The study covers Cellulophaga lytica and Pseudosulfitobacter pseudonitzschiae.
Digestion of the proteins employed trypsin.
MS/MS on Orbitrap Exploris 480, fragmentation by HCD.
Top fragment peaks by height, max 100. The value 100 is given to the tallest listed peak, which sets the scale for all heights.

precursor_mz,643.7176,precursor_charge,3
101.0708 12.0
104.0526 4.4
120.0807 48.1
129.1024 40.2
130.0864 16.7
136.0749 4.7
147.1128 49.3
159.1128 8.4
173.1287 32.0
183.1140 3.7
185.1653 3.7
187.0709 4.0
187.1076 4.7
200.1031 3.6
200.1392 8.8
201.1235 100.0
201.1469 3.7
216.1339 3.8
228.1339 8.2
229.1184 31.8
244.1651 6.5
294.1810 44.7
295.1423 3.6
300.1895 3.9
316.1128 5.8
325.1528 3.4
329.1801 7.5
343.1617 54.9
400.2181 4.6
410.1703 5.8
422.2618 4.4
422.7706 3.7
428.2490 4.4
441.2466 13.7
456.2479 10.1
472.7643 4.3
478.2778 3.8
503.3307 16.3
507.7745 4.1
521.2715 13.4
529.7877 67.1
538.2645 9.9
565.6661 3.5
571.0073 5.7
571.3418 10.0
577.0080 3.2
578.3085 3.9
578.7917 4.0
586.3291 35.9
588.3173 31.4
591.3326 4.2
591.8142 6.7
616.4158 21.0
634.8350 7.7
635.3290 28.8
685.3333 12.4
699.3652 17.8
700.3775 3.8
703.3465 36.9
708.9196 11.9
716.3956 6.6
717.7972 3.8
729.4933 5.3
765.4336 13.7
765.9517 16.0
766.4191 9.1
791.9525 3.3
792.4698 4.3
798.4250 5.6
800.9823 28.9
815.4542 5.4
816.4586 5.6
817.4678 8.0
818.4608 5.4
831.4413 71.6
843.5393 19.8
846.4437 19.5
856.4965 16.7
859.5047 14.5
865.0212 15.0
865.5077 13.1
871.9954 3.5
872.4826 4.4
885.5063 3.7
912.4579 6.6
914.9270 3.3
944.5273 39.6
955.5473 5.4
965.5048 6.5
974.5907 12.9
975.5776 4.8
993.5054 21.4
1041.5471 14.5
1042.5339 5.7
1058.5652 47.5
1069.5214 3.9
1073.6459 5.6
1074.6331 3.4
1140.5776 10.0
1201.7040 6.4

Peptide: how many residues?
17 residues.

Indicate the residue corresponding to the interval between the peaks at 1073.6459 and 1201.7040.
The gap amounts to 128.0581; the matching residue is glutamine (Q) at residue mass 128.0586.

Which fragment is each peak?
201.12 b2, 147.11 y1, 129.10 y1-H2O, 173.13 a2, 800.98 y14²⁺, 616.42 y5, 843.54 y7, 130.09 y1-NH3, 856.50 b8, 503.33 y4, 865.02 y15²⁺, 974.59 y8, 101.07 immonium Q, 708.92 y12²⁺, 200.14 y3-NH3²⁺, 329.18 b3, 591.81 b11-H2O²⁺, 1201.70 y10, 1073.65 y9, 955.55 b9, 729.49 y6, 400.22 b4, 104.05 immonium M, 428.25 int NLLS, 792.47 y14-NH3²⁺, 478.28 b9²⁺, 183.11 b2-H2O, 577.01 y15³⁺

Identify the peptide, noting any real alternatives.
SLQALSKQVMNLLSLRK
Confidence: firm
Likely co-fragmented peptide: DLNLKDFFFK (2+, m/z 643.84): 229.12 b2, 294.18 y2, 343.16 b3, 441.25 y3, 456.25 b4, 588.32 y4, 699.37 b6, 703.35 y5, 831.44 y6, 944.53 y7, 993.51 b8, 1058.57 y8, 1140.58 b9